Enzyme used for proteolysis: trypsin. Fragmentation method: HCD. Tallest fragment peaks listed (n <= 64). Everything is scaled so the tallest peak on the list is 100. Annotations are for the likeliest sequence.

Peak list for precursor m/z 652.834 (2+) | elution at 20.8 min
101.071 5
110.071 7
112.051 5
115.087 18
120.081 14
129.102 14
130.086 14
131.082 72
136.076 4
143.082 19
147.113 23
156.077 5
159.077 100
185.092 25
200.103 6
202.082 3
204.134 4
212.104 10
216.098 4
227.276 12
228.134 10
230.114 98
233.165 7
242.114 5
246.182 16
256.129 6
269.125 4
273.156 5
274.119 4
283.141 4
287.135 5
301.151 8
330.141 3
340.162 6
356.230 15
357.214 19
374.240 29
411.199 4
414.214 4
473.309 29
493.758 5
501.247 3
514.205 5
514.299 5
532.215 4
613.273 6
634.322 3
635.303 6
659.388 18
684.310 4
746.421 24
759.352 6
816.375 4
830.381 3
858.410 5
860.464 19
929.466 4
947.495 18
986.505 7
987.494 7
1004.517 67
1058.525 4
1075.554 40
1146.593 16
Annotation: 147.113 y1; 246.182 y2; 374.240 y3; 473.309 y4; 659.388 y5; 746.421 y6; 860.464 y7; 947.495 y8; 1004.517 y9; 1075.554 y10; 1146.593 y11; 159.077 b2; 230.114 b3; 301.151 b4; 129.102 y1-18; 130.086 y1-17; 356.230 y3-18; 357.214 y3-17; 986.505 y9-18; 987.494 y9-17; 493.758 y9-18^2; 1058.525 y10-17; 212.104 b3-18; 283.141 b4-18; 340.162 b5-18; 131.082 a2; 273.156 a4; 115.087 int(AA-28); 143.082 int(AA); 200.103 int(AAG); 202.082 int(SN); 216.098 int(AGS); 228.134 int(VQ); 274.119 int(SW); 287.135 int(AAGS); 330.141 int(AGSN); 414.214 int(WVQ); 501.247 int(SWVQ); 101.071 imm(Q)
What it could be:
1. SAAAGSNSWVQVK: 99%
PTMs: none
Chemical formula: C56H89N17O19
Calculated mass: 1303.6521 Da
Share of listed intensity explained: 83%
Stretches of unproven order: S1-A2